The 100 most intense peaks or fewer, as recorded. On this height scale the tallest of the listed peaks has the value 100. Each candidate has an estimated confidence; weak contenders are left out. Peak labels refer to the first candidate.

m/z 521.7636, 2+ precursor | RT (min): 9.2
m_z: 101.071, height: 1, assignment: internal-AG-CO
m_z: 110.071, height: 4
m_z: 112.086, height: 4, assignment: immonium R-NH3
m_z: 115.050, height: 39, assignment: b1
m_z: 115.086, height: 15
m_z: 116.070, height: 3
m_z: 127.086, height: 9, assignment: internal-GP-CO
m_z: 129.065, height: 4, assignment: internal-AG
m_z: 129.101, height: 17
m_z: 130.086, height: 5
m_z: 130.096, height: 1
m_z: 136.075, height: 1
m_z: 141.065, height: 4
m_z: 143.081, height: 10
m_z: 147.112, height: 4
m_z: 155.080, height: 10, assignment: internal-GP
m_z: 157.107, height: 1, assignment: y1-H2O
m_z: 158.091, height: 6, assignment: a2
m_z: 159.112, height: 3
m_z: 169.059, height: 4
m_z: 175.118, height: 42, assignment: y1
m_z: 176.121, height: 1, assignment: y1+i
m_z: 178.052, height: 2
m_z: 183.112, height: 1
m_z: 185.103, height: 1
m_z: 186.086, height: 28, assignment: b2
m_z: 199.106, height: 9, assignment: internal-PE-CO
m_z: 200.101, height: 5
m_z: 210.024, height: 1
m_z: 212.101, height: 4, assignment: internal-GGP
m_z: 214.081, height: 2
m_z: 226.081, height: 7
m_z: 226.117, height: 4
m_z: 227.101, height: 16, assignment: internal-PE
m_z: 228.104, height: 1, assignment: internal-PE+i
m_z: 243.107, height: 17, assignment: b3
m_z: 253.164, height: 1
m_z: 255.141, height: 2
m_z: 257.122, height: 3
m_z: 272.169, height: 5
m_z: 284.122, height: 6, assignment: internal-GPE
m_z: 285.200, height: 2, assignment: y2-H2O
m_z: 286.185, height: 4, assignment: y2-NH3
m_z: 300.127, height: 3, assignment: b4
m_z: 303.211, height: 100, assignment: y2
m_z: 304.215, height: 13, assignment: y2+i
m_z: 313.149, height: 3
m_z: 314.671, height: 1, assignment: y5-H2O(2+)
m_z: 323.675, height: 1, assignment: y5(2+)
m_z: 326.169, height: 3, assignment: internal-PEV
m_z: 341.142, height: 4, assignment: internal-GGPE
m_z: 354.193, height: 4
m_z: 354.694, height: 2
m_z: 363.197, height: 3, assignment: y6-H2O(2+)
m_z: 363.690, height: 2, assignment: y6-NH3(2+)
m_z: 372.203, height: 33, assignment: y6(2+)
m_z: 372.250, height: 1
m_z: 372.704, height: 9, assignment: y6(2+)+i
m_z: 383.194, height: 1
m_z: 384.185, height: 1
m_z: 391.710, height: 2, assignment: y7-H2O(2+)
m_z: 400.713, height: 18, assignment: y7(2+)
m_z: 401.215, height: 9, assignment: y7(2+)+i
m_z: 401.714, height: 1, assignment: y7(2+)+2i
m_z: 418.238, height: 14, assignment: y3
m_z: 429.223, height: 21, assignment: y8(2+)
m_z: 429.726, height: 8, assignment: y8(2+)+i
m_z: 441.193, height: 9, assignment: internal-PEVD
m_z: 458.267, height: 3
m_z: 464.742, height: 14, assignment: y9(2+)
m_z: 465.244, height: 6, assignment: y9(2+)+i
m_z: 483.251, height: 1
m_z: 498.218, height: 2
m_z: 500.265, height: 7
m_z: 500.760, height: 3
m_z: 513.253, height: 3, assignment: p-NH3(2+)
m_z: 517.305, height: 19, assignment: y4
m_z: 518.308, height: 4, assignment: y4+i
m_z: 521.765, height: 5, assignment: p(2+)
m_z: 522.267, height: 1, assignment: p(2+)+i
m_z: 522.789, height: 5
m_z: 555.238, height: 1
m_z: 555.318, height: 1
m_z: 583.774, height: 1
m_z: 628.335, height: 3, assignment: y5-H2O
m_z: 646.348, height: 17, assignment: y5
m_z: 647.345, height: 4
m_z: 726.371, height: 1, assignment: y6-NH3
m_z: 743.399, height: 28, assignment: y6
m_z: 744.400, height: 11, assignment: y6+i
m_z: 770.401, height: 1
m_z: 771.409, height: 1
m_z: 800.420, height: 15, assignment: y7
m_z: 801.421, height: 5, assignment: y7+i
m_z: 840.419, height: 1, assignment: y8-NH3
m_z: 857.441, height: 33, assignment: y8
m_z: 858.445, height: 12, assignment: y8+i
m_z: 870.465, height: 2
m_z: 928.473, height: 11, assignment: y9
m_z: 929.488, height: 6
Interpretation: (+43.01)-AAGGPEVDKR 0.90
Precursor mass error: -7.4 ppm
Bonds covered: 9 of 9
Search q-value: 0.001
Protein match: Large ribosomal subunit protein bL9 (rplI, Q9X8U5)
Location: 104-113
Species: Streptomyces coelicolor
Order not shown by the fragments: none

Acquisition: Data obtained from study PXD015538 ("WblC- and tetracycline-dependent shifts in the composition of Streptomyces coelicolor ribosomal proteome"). Sampled organism(s): Streptomyces coelicolor A3(2). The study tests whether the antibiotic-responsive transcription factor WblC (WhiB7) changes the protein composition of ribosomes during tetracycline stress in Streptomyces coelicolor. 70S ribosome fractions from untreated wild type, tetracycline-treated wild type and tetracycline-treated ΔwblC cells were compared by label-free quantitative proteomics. Conditions of this sample: strain: A3(2); material: 70S ribosome fraction; genotype: wblC deletion mutant; treatment: tetracycline; dose: 0.25 µg/ml; time: 2 h. The protease used was trypsin. Peptides were fragmented with HCD and the spectra were recorded on Q Exactive.